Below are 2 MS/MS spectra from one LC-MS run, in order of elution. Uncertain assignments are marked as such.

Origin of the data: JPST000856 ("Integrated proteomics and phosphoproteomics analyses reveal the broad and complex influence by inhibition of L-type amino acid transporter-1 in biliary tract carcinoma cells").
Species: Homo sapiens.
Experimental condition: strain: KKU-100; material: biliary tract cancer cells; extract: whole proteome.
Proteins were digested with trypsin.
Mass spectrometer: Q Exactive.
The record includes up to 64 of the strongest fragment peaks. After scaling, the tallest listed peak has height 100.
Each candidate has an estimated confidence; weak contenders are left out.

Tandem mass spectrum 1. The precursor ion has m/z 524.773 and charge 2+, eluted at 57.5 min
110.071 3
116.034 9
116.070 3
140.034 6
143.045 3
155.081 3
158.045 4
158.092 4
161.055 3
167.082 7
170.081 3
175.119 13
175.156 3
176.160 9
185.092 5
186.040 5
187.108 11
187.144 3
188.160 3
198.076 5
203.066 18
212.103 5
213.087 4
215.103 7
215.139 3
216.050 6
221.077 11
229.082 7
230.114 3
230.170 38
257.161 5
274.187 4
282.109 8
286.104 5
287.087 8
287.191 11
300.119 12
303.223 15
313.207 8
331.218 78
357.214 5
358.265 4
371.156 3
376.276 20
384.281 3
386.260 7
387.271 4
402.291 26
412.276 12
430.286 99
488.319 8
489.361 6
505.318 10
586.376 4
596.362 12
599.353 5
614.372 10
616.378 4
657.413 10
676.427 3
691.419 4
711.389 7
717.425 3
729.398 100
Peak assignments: 221.077 = y2+, 331.218 = b1+, 430.286 = b2+, 614.372 = b4+, 729.398 = b5+, 203.066 = y2-H2O+, 412.276 = b2-H2O+, 596.362 = b4-H2O+, 711.389 = b5-H2O+, 303.223 = a1+, 402.291 = a2+, 586.376 = a4+, 167.082 = internal PS-H2O, 185.092 = internal PS, 187.108 = internal DV-CO, 215.103 = internal DV, 282.109 = internal PSD-H2O, 300.119 = internal PSD, 230.170 = tag ion
Proposed sequence: (tmt)-TVPSDVDS (0.70) or anything else (0.30)

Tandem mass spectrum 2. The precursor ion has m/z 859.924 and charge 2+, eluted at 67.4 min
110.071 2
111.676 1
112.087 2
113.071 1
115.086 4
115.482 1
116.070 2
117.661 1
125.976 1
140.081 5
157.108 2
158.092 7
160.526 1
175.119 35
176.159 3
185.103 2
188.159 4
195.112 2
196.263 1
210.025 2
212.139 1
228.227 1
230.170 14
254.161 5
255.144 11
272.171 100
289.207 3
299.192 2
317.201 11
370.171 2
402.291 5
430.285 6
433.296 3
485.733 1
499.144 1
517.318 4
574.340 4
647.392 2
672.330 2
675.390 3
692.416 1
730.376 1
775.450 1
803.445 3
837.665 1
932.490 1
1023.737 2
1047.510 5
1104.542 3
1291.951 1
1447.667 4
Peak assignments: none
Proposed sequence: not identified